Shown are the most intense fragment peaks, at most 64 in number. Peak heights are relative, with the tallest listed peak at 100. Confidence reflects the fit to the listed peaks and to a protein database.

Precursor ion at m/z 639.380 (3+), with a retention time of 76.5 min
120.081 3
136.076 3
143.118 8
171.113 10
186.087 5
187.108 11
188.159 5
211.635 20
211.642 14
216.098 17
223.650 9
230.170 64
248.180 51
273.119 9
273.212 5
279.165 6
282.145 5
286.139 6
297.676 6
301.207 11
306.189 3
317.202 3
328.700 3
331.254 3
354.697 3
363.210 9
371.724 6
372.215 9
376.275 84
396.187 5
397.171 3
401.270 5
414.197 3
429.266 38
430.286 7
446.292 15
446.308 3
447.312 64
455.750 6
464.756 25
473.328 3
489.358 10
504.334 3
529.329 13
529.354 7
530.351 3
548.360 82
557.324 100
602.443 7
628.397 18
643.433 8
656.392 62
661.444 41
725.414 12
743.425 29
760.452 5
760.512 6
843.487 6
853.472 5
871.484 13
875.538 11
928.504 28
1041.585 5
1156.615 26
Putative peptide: (tmt)-AQQVSQGLDVLTAK(tmt) (confidence 0.99)
Mods: a TMT 6/10/11-plex tag on the N-terminus and a TMT 6/10/11-plex tag on K14
Calculated monoisotopic mass: 1915.1144 Da
Matched intensity: 76%
Precursor neutral mass: 1915.118 Da
Order not fixed by the main ion series: none
What each peak is: 143.118 internal-GL-CO, 171.113 internal-GL, 186.087 internal-QG, 187.108 internal-VS, 216.098 internal-SQ, 230.170 whole tag, 273.119 internal-SQG, 273.212 a1, 286.139 internal-GLD, 301.207 b1, 376.275 y1, 401.270 a2, 414.197 internal-QGLD, 429.266 b2, 430.286 y2-NH3, 447.312 y2, 529.329 a3, 530.351 y3-H2O, 548.360 y3, 557.324 b3, 628.397 a4, 643.433 y4-H2O, 656.392 b4, 661.444 y4, 725.414 b5-H2O, 743.425 b5, 760.512 y5, 843.487 a6, 853.472 b6-H2O, 871.484 b6, 875.538 y6, 928.504 b7, 1041.585 b8, 1156.615 b9

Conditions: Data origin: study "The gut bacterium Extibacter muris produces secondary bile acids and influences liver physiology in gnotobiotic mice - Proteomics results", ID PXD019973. Organism(s): Mus musculus. Conditions of this sample: material: liver. Proteolytic enzyme: trypsin. Tandem mass spectra were obtained on Q Exactive HF.